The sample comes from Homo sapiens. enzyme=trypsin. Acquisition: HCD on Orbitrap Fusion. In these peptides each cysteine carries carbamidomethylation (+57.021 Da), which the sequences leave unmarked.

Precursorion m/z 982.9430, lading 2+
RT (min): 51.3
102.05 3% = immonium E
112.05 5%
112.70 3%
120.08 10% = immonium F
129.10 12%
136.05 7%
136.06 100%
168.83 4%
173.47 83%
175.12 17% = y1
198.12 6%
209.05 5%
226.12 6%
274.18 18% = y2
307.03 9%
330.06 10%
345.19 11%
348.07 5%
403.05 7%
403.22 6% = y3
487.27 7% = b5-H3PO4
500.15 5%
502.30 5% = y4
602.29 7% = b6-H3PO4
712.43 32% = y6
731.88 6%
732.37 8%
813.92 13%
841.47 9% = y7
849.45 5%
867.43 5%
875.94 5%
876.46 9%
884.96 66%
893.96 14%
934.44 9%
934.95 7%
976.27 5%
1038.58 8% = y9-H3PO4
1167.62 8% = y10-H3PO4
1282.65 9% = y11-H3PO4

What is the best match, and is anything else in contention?
AAFS[Phospho]KDES[Phospho]KEPIVEVR
Match confidence: near certain, 99%
Other contenders: none